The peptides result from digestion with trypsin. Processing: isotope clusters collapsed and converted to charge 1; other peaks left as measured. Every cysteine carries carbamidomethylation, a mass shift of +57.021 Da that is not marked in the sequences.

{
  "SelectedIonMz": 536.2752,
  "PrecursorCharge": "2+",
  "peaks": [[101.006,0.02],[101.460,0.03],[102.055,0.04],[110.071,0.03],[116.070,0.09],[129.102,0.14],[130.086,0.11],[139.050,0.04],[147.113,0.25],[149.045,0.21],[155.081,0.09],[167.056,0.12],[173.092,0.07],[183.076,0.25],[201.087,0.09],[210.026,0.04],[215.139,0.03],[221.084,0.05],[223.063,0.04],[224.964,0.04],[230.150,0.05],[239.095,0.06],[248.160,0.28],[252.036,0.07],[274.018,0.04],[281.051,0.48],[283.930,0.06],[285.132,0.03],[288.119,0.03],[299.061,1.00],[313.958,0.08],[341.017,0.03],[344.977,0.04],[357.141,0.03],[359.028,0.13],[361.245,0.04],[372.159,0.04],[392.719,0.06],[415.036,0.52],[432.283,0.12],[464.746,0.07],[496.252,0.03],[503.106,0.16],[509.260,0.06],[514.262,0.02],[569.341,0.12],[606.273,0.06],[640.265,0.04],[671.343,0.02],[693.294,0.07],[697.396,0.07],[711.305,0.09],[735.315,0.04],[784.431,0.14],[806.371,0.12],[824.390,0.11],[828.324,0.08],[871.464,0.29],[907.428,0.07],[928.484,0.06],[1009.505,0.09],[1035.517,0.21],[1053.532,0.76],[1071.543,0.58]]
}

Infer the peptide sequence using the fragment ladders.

For the precursor at m/z 536.2752 in charge state 2+, the neutral mass is 1070.536 Da.

y series, read from the C-terminus, starting from water plus a proton (19.018):
y1 147.113: +128.095 = K
y2 248.160: +101.047 = T
y3 361.245: +113.085 = L/I
y4 432.283: +71.038 = A
y5 569.341: +137.058 = H
y6 697.396: +128.055 = Q
y7 784.431: +87.035 = S
y8 871.464: +87.033 = S
y9 928.484: +57.020 = G
The gap from the last y ion to the whole peptide (MH+) is 143.06, which corresponds to T with the terminal +42.01

b ions, from the N-terminus, starting at a proton (1.007):
b2 201.087: +200.080 = possibly A + E
b3 288.119: +87.032 = S
b ion 640.265: +352.146 = an unresolved gap
b ion 711.305: +71.040 = A
b ion 824.390: +113.085 = L/I
Last b ion to MH+ minus water: 229.14 = possibly K + T

The matched sequence, [+42.0106]-TGSSQHAITK, has a theoretical mass of 1070.536 Da. Note that the steps do not separate L from I.

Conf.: 0.85
Fragment matches:
- Imm-H, 110.071
- a1, 116.070
- y1-H2O, 129.102
- y1-NH3, 130.086
- y1, 147.113
- a2, 173.092
- b2-H2O, 183.076
- b2, 201.087
- y2-H2O, 230.150
- y2, 248.160
- b3, 288.119
- b4-H2O, 357.141
- y3, 361.245
- y7²⁺, 392.719
- y4, 432.283
- y9²⁺, 464.746
- y5, 569.341
- b6, 640.265
- b7-H2O, 693.294
- y6, 697.396
- b7, 711.305
- y7, 784.431
- b8, 824.390
- y8, 871.464
- b9-H2O, 907.428
- y9, 928.484
- p, 1071.543